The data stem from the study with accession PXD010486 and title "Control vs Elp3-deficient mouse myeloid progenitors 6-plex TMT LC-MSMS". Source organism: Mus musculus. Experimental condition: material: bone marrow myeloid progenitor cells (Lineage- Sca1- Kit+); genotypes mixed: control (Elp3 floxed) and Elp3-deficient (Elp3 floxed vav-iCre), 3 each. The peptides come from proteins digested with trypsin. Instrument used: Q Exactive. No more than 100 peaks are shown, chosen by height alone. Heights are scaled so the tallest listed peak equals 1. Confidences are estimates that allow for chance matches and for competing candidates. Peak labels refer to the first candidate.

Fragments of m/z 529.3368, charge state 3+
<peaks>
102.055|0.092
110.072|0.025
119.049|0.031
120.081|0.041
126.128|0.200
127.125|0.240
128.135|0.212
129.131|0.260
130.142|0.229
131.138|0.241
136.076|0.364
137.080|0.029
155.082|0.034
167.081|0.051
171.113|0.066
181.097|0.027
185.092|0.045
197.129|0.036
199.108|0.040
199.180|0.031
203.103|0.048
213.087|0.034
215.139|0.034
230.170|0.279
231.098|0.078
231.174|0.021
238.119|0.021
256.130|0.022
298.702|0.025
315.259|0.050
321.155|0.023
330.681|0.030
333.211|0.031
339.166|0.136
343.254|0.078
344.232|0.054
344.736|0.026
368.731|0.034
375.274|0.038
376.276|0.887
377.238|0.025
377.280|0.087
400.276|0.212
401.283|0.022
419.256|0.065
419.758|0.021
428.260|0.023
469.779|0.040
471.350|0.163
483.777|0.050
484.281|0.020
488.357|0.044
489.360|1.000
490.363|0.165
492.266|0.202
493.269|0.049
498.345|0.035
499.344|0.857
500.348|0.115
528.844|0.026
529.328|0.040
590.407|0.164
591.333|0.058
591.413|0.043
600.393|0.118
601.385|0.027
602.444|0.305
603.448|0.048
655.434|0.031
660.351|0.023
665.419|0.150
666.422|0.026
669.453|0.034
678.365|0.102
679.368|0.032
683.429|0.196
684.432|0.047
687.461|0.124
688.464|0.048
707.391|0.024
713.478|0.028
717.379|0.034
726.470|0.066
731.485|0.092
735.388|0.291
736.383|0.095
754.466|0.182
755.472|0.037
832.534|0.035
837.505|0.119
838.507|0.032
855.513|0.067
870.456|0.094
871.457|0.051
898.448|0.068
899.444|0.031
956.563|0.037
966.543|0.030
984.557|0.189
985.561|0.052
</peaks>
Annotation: y(1) +K[TMT6plex] 376.276 | y(2) +I 489.360 | y(3) +I 602.444 | y(4) +E 731.485 | y(5) +T 832.534 | b(1) +[TMT6plex]-I 343.254 | b(2) +G 400.276 | b(3) +V 499.344 | b(5) +PS 683.429 | b(6) +A 754.466 | b(7) +T 855.513 | b(8) +E 984.557 | y(4)-H2O 713.478 | b(5)-H2O 665.419 | b(7)-H2O 837.505 | b(8)-H2O 966.543 | a(1) 315.259 | a(3) 471.350 | a(5) 655.434 | a(6) 726.470 | a(8) 956.563 | int PS-H2O 167.081 | int PS 185.092 | int VP 197.129 | int TE-CO 203.103 | int TE-H2O 213.087 | int TE 231.098 | int PSA-H2O 238.119 | int PSA 256.130 | imm E 102.055 | tag ion 230.170 | reporter 126.128 | reporter 127.125 | reporter 128.135 | reporter 129.131 | reporter 130.142 | reporter 131.138 | tag ion isotope 231.174 | y(1) isotope 377.280 | b(2) isotope 401.283 | y(2) isotope 490.363 | b(3) isotope 500.348 | y(3) isotope 603.448 | b(5)-H2O isotope 666.422 | b(5) isotope 684.432 | b(6) isotope 755.472 | b(7)-H2O isotope 838.507 | b(8) isotope 985.561
Rank 1: [TMT6plex]-IGVPSATEIIK[TMT6plex] (0.99)
Mods: a TMT 6/10/11-plex tag on the N-terminus and a TMT 6/10/11-plex tag on K11 | Formula: C67[13C]8H130N14[15N]2O20 | Calculated mass: 1584.9856 Da | Protein's organism: Mus musculus | Precursor neutral mass: 1584.989 Da
Likely also present: [TMT6plex]-FDVSGYPTIK[TMT6plex] (3+, m/z 528.97): b(2) 492.266 | y(3) 590.407 | b(3) 591.333 | b(4) 678.365 | y(4) 687.461 | b(5) 735.388 | b(6) 898.448